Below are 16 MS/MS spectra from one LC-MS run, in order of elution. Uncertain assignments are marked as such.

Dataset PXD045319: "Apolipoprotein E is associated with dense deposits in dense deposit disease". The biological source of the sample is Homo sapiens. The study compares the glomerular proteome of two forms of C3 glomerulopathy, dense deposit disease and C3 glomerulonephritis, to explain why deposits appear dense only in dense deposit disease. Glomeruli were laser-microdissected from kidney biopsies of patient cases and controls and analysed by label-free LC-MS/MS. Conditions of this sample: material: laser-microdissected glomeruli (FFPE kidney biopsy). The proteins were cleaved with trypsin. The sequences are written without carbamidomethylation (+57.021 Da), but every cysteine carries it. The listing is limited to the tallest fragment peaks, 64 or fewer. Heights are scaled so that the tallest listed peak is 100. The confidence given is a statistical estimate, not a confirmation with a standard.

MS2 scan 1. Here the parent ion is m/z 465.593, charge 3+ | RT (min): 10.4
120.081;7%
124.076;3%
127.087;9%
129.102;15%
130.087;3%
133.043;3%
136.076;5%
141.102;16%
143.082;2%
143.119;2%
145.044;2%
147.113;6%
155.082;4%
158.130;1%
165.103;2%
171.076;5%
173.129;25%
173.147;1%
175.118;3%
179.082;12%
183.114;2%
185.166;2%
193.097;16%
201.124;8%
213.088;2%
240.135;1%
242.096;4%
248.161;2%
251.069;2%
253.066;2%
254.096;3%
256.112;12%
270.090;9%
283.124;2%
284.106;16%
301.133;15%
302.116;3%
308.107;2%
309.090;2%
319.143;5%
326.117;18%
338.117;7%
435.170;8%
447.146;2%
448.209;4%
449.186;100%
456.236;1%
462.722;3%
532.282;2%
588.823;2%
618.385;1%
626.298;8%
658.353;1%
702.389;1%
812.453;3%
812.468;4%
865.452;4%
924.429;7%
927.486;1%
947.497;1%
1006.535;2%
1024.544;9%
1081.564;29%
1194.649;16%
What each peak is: {"y1-H2O": 129.102, "y1-NH3": 130.087, "y1": 147.113, "a2": 173.129, "b2-H2O": 183.114, "b2": 201.124, "y2": 248.161, "y10-H2O++": 532.282, "y11-H2O++": 588.823, "y5": 618.385, "y7": 812.468, "y8": 927.486, "y9-H2O": 1006.535, "y9": 1024.544, "y10": 1081.564, "y11": 1194.649}
Putative IDs: {"TVIGPDGHK[Methyl]EVTK": 0.65, "TVIGPDGHKE[Methyl]VTK": 0.20}
The site of the modification is ambiguous.
Taxon: Homo sapiens

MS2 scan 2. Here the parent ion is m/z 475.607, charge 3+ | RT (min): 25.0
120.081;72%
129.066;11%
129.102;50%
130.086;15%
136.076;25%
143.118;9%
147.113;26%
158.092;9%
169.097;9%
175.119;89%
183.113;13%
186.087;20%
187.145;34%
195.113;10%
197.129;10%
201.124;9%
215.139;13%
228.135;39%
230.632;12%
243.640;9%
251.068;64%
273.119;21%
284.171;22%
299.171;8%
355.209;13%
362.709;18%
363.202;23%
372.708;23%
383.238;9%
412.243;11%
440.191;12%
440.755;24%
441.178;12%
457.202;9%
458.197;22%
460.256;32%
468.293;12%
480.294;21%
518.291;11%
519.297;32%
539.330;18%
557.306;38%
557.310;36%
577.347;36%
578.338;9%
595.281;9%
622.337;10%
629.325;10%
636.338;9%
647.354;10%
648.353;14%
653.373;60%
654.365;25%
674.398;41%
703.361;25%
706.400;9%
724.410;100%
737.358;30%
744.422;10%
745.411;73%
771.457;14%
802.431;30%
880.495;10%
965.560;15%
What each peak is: {"b2": 169.097, "b4": 363.202, "y3": 383.238, "b5": 460.256, "y4": 480.294, "b6": 557.310, "y5": 577.347, "b7": 654.365, "y6": 674.398, "y7": 771.457, "y9": 965.560}
Putative IDs: {"APPPPPPPPPPPPR[Methyl]": 0.35}

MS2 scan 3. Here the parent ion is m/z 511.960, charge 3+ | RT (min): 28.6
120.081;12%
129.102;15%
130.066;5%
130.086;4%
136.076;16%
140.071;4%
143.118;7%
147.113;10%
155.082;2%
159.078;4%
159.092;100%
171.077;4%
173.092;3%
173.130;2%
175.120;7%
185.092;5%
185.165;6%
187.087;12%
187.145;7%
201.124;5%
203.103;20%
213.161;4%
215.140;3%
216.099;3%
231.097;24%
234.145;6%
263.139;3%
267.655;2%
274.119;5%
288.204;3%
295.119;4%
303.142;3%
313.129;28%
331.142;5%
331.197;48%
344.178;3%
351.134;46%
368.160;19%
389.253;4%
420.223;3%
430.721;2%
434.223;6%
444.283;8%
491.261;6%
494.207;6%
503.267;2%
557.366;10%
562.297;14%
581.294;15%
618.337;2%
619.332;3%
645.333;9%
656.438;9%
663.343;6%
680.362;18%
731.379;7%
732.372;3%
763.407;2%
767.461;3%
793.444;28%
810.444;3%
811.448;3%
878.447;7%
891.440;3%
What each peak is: {"b3-H2O++": 120.081, "y1-H2O": 129.102, "y1-NH3": 130.086, "immonium Y": 136.076, "y1": 147.113, "y2": 234.145, "y3": 331.197, "b4": 420.223, "b9-H2O++": 430.721, "y4": 444.283, "b5": 491.261, "y5": 557.366, "b6": 562.297, "b7-H2O": 645.333, "y6": 656.438, "b7": 663.343, "b8-H2O": 732.372, "y7-NH3": 767.461, "b9": 878.447}
Putative IDs: {"GGK[Methyl]YAATSQVLLPSK": 0.85}
Bonds covered: 10 of 14

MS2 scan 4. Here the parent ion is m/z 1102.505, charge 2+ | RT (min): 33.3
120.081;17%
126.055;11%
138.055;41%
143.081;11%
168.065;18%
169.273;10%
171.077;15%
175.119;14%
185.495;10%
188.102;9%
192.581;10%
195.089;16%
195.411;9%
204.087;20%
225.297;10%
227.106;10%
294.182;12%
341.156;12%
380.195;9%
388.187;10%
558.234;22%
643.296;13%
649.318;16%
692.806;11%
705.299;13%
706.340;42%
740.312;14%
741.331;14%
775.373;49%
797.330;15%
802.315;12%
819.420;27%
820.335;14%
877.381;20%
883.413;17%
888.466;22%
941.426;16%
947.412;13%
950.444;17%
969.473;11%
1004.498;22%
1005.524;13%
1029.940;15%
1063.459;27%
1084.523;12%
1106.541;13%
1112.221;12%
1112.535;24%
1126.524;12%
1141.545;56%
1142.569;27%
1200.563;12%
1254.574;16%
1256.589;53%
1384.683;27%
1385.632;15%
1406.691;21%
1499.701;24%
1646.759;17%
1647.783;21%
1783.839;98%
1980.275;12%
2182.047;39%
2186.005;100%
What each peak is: {"immonium F": 120.081, "int(HG)": 195.089, "y2": 294.182, "b5": 558.234, "y5": 649.318, "b6": 705.299, "y6": 706.340, "b14-NH3++": 741.331, "b7-H2O": 802.315, "y7": 819.420, "b7": 820.335, "y16-H2O++": 883.413, "y17-NH3++": 941.426, "b18-NH3++": 947.412, "y10": 1004.498, "b9": 1063.459, "y11": 1141.545, "y12": 1256.589, "y13": 1384.683, "y14": 1499.701, "y15": 1646.759, "y16": 1783.839}
Putative IDs: {"ASFN[Deamidated]HFDKDHGGALGPEEFK": 0.95}
Bonds covered: 11 of 19 | Taxon: Homo sapiens

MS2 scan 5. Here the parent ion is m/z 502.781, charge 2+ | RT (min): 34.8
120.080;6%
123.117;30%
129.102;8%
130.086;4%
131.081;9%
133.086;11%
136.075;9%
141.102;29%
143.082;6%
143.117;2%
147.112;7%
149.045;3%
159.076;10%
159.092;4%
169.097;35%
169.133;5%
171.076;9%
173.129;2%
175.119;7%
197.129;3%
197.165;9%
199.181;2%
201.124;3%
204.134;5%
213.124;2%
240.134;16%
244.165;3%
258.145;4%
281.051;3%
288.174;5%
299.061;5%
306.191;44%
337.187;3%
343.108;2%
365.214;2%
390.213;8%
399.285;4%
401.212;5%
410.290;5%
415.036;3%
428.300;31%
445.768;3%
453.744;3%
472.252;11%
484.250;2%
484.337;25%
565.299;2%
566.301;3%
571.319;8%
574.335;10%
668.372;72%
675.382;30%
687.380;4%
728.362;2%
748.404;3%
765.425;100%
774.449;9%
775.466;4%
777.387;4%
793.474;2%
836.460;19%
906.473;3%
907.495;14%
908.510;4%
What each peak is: {"a2": 141.102, "int(AA)": 143.082, "b2": 169.097, "int(PV-CO)": 169.133, "y1": 175.119, "int(PV)": 197.129, "b3": 240.134, "b4": 337.187, "y3": 401.212, "y4": 472.252, "y5": 571.319, "y6": 668.372, "y7-NH3": 748.404, "y7": 765.425, "y8": 836.460, "y9": 907.495}
Putative IDs: {"PAAPPVAPER": 0.99}
Bonds covered: 8 of 9 | Taxon: Homo sapiens | Cleavage: one end was not made by the enzyme

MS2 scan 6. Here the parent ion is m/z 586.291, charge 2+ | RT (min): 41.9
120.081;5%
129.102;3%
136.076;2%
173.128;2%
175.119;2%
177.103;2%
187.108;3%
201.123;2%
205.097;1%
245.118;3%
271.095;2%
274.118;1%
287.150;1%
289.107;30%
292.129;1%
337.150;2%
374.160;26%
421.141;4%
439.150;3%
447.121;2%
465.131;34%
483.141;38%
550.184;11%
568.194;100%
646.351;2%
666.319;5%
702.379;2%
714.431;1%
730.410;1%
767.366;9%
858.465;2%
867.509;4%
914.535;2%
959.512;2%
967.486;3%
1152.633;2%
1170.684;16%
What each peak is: {"immonium F": 120.081, "y1": 175.119, "a2": 177.103, "b2": 205.097, "b3-H2O": 274.118, "b3": 292.129, "y6": 666.319, "y7": 767.366, "y9": 967.486}
Putative IDs: {"GFSITGGEFTR": 0.85}
Bonds covered: 5 of 10 | Taxon: Homo sapiens | Cleavage: one end was not made by the enzyme

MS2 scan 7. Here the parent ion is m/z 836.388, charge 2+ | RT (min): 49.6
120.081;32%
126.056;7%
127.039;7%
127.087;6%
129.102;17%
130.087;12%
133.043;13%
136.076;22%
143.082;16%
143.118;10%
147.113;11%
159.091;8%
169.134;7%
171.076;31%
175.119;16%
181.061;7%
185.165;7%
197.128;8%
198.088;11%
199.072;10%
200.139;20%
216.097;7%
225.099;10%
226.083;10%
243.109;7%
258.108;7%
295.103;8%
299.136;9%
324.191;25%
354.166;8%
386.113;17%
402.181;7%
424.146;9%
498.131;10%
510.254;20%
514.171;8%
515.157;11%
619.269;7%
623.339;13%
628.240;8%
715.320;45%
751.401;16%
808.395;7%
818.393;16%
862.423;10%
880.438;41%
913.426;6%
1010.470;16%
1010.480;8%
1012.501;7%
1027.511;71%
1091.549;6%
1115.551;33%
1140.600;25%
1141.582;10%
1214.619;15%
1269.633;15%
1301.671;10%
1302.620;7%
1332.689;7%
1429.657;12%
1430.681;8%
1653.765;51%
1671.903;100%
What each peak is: {"immonium F": 120.081, "y1-H2O": 129.102, "y1-NH3": 130.087, "immonium C(cam)": 133.043, "immonium Y": 136.076, "y1": 147.113, "b2-H2O": 225.099, "b2-NH3": 226.083, "b2": 243.109, "b3-NH3": 386.113, "y4": 510.254, "b4-H2O": 514.171, "b4-NH3": 515.157, "y5": 623.339, "b5-NH3": 628.240, "y6": 751.401, "y7-H2O": 862.423, "y7": 880.438, "y8-NH3": 1010.480, "y8": 1027.511, "y9": 1140.600, "y10": 1269.633, "y11": 1429.657}
Putative IDs: {"QNCELFEQLGE[Methyl]YK": 0.30}

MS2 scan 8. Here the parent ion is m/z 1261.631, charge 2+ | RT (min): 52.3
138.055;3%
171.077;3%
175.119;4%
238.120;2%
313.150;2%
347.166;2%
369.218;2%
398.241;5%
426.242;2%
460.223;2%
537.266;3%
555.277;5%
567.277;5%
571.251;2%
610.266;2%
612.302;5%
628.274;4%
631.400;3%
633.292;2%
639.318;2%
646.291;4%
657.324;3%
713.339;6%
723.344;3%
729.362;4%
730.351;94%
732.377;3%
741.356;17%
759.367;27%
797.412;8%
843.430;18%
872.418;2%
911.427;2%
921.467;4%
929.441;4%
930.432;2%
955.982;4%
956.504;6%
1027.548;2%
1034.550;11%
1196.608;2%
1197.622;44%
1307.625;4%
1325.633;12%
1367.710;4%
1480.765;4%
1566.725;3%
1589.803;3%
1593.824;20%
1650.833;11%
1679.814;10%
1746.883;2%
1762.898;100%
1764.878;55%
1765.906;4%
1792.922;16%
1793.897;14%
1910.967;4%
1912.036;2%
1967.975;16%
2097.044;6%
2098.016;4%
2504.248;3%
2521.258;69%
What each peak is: nothing assigned
Putative IDs: no reliable match

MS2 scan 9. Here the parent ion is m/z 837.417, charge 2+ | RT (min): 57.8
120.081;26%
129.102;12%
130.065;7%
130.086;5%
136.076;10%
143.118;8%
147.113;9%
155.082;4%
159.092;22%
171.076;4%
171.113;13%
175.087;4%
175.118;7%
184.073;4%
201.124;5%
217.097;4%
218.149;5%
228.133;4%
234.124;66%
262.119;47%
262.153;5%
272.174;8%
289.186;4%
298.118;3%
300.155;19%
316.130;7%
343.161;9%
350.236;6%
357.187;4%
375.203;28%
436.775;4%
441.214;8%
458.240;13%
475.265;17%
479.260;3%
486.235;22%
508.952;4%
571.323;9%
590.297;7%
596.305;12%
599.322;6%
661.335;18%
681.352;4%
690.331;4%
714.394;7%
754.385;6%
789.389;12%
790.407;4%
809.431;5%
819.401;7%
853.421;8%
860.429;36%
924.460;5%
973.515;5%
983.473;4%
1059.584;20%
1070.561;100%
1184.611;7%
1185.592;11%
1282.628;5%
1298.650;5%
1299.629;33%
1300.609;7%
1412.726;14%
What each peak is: {"immonium F": 120.081, "y1-H2O": 129.102, "y1-NH3": 130.086, "y1": 147.113, "immonium W": 159.092, "y2-NH3": 201.124, "y2": 218.149, "int(IN)": 228.133, "a2": 234.124, "b2": 262.119, "y3": 289.186, "int(INN[Deamidated])": 343.161, "b3-H2O": 357.187, "b3": 375.203, "y4-NH3": 458.240, "y4": 475.265, "y5": 590.297, "int(PLAQAD)": 596.305, "y6": 661.335, "y7": 789.389, "y8": 860.429, "y9": 973.515, "y10": 1070.561, "y11": 1185.592, "y12-NH3": 1282.628, "y12": 1299.629, "y13": 1412.726}
Putative IDs: {"NFINN[Deamidated]PLAQADWAAK": 0.60, "NFIN[Deamidated]NPLAQADWAAK": 0.40}
The site of the modification is ambiguous.
Taxon: Homo sapiens

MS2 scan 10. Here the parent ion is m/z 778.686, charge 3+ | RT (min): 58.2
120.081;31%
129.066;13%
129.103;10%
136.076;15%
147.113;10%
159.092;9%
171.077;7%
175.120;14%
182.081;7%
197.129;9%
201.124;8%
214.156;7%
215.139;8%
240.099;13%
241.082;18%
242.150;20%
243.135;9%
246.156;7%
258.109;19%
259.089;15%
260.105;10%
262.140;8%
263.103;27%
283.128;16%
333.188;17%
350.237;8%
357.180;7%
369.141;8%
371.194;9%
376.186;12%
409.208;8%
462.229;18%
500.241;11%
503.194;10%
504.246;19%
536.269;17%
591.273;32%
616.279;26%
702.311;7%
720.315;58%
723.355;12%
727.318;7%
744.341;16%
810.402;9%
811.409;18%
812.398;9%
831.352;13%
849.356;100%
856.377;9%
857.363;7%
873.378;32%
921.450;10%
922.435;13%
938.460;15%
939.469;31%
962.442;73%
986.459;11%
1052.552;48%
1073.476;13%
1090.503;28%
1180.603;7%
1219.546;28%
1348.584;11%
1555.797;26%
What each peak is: {"y1": 175.120, "int(IQ-CO)": 214.156, "int(EL-CO)": 215.139, "int(QE-H2O)": 240.099, "int(IQ)": 242.150, "int(EL)": 243.135, "y2": 246.156, "int(QE)": 258.109, "b2": 260.105, "y3": 333.188, "int(QN[Deamidated]I)": 357.180, "int(IQE)": 371.194, "y4": 462.229, "b4": 503.194, "y5": 591.273, "b5": 616.279, "y6-H2O": 702.311, "y6": 720.315, "b6": 744.341, "y7-H2O": 831.352, "y7": 849.356, "b7": 873.378, "y8": 962.442, "b8": 986.459, "y9-NH3": 1073.476, "y9": 1090.503, "y10": 1219.546, "y11": 1348.584}
Putative IDs: {"MQQN[Deamidated]IQELEEQLEEEESAR": 0.60, "MQQ[Deamidated]NIQELEEQLEEEESAR": 0.35}
The site of the modification is ambiguous.
Taxon: Homo sapiens

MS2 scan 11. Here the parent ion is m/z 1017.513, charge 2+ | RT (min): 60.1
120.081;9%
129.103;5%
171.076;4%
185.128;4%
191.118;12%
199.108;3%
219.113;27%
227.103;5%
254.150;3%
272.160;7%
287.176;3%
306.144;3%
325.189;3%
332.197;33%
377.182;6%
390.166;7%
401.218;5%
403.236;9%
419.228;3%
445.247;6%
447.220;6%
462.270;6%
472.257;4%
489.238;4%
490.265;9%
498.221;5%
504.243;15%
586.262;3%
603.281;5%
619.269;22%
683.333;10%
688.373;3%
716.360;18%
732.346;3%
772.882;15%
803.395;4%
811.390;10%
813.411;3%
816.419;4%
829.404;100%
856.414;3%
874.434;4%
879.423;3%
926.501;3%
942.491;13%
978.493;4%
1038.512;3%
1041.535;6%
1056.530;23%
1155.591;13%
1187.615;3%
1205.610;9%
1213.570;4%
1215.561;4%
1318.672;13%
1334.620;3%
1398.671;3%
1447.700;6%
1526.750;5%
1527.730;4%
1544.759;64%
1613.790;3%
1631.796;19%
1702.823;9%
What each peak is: {"immonium F": 120.081, "int(LA)": 185.128, "a2": 191.118, "int(PE-CO)": 199.108, "b2": 219.113, "int(PE)": 227.103, "int(LAS-H2O)": 254.150, "int(LAS)": 272.160, "int(NLP)": 325.189, "b3": 332.197, "int(YVN)": 377.182, "int(PEY)": 390.166, "b4": 403.236, "int(FLAS)": 419.228, "y4": 447.220, "a5": 462.270, "b5-H2O": 472.257, "int(PEYV)": 489.238, "b5": 490.265, "y5": 504.243, "int(PEYVN)": 603.281, "y6": 619.269, "b7": 716.360, "y7": 732.346, "y14++": 772.882, "y8": 829.404, "b8": 879.423, "y9": 942.491, "b9": 978.493, "y10": 1056.530, "y11": 1155.591, "b11-H2O": 1187.615, "b11": 1205.610, "y12": 1318.672, "y13": 1447.700, "y14-H2O": 1526.750, "y14-NH3": 1527.730, "y14": 1544.759, "y15-H2O": 1613.790, "y15": 1631.796, "y16": 1702.823}
Putative IDs: {"AFLASPEYVNLPIN[Deamidated]GNGKQ[Deamidated]": 0.75, "AFLASPEYVNLPIN[Deamidated]GN[Deamidated]GKQ": 0.25}
The site of the modification is ambiguous.
Taxon: Homo sapiens

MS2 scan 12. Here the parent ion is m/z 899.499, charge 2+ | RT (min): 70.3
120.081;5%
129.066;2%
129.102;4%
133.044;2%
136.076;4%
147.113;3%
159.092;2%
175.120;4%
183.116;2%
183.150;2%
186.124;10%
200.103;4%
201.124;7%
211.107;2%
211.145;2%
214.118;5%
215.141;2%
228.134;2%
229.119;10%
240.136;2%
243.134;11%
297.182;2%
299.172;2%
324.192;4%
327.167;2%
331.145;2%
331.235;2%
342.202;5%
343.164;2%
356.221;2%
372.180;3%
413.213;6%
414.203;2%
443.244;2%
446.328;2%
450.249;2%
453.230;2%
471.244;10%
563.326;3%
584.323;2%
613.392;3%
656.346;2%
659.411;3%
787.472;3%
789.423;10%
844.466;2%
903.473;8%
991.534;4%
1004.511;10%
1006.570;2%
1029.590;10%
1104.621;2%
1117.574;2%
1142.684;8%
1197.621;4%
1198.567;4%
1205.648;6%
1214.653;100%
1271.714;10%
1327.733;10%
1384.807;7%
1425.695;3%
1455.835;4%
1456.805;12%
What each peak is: {"y1-H2O": 129.102, "y1": 147.113, "a2": 186.124, "b2": 214.118, "y3": 331.235, "b3": 343.164, "b4": 414.203, "y10-NH3++": 563.326, "y6": 659.411, "y7": 787.472, "y9": 1029.590, "y10": 1142.684, "y11": 1271.714, "y12": 1384.807, "y13": 1455.835}
Putative IDs: {"NVQ[Deamidated]ALEIELQSQLALK": 0.85, "N[Deamidated]VQALEIELQSQLALK": 0.10}
The site of the modification is ambiguous.
Bonds covered: 10 of 15 | Taxon: Homo sapiens
Further peaks fit a co-eluting peptide: EVIELPLTNPELFQR [z=2] - y1 175.120, b2 229.119, b3 342.202, y3 450.249, b4 471.244, y6 789.423, y7 903.473, y8 1004.511, y10 1214.653, y11 1327.733

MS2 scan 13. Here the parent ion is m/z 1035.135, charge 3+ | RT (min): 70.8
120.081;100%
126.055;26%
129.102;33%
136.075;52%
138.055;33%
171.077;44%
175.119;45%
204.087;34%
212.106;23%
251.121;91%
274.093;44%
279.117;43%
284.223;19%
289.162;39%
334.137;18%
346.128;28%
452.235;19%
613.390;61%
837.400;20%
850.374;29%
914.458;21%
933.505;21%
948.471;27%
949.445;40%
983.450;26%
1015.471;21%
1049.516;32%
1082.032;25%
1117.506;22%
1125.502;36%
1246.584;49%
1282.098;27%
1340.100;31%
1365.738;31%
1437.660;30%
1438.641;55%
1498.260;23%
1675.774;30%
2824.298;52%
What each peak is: {"immonium F": 120.081, "y1": 175.119, "a2": 251.121, "b2": 279.117, "y2": 289.162, "y7": 850.374, "y8": 949.445, "y20++": 1125.502, "y22++": 1246.584, "y23++": 1282.098, "y13": 1438.641}
Putative IDs: {"MFFDAELSQMQTHVSDTSVVLSMDN[Deamidated]NR": 0.80, "MFFDAELSQMQTHVSDTSVVLSMDNN[Deamidated]R": 0.05}
The site of the modification is ambiguous.
Taxon: Homo sapiens

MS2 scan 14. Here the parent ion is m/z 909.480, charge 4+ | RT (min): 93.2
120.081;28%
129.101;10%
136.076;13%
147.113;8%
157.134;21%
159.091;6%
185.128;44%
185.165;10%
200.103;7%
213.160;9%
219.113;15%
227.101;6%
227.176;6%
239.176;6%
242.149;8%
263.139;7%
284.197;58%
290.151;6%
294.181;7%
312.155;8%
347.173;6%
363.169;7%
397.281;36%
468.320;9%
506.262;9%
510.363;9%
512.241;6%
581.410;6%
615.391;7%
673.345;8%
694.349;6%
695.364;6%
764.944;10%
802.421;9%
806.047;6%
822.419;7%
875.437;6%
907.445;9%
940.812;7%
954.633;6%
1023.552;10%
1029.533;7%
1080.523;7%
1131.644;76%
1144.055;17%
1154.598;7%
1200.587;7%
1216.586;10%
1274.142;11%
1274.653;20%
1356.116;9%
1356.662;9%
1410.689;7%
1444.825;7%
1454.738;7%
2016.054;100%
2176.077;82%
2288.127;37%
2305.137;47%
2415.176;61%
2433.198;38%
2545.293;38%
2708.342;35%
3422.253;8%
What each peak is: {"immonium F": 120.081, "y1-H2O": 129.101, "immonium Y": 136.076, "y1": 147.113, "a2": 157.134, "b2": 185.128, "int(LV-CO)": 185.165, "int(AQ)": 200.103, "int(LV)": 213.160, "int(AF)": 219.113, "int(LI)": 227.176, "int(LQ)": 242.149, "b3": 284.197, "int(AFA)": 290.151, "int(FAQ)": 347.173, "int(AQY)": 363.169, "b4": 397.281, "b5": 510.363, "b6": 581.410, "y19-NH3++": 1144.055, "y20++": 1216.586, "y17": 2016.054, "y18": 2176.077, "y20-NH3": 2415.176, "y21": 2545.293, "y22": 2708.342}
Putative IDs: {"ALVLIAFAQYLQQCPFEDHVK[Methyl]LVNEVTEFAK": 0.20, "ALVLIAFAQYLQQCPFEDHVKLVNE[Methyl]VTEFAK": 0.05, "ALVLIAFAQYLQQCPFEDHVKLVNEVTE[Methyl]FAK": 0.05, "ALVLIAFAQYLQQCPFE[Methyl]DHVKLVNEVTEFAK": 0.05}
The site of the modification is ambiguous.

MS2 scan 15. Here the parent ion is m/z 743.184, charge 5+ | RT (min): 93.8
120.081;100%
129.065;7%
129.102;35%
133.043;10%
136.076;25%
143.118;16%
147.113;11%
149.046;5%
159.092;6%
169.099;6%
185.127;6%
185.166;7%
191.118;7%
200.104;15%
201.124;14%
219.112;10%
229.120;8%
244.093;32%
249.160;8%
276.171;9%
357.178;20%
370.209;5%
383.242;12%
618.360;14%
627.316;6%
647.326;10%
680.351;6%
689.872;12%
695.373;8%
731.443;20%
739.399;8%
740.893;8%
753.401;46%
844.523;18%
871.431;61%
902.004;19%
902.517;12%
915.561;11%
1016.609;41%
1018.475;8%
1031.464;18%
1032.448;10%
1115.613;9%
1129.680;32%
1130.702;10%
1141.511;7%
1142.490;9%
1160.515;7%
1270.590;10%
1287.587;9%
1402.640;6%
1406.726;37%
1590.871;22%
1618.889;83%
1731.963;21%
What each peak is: nothing assigned
Putative IDs: unknown

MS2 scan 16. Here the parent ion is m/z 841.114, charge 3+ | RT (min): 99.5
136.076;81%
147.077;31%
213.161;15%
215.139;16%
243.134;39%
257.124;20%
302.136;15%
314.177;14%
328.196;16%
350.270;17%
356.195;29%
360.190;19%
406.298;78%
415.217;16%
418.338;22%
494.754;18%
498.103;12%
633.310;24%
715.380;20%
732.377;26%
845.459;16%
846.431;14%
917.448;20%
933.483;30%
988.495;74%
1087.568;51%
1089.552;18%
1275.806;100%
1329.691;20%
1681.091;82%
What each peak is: {"immonium Y": 136.076, "y2": 147.077, "int(GAGA)": 257.124, "int(TAE)": 302.136, "b5": 356.195, "int(PVY)": 360.190, "int(LTAE)": 415.217, "int(PVYMAA)": 633.310, "b8": 715.380, "b9": 846.431, "b10": 917.448, "b11": 988.495, "b12": 1087.568, "b14": 1329.691}
Putative IDs: {"VGAGAPVYMAAVLEYLTAEILELAG": 0.90}
Bonds covered: 8 of 24 | Cleavage: one end was not made by the enzyme